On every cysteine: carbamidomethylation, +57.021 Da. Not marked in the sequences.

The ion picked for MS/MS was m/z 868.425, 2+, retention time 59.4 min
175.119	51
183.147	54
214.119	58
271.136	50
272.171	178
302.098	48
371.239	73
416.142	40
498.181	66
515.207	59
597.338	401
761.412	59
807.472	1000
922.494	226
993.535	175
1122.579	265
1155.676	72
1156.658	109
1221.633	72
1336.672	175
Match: VNGEDVEADPLPEVPR
Probability correct: 99%
Also possible: n/a
Formula: C74H118N20O28; Matched intensity: 91%; Order taken from the database: V1-N2, P10-L11, P12-E13
Peak labels:
175.119  y1
214.119  b2
271.136  b3
272.171  y2
302.098  GED internal
371.239  y3
416.142  NGED internal
498.181  b5-NH3
515.207  b5
597.338  y5
807.472  y7
922.494  y8
993.535  y9
1122.579  y10
1221.633  y11
1336.672  y12

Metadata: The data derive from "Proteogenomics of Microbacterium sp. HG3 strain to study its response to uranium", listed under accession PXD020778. Biological source: Microbacterium sp. The sample: strain: HG3. Enzyme: trypsin. Data acquired on Q Exactive HF.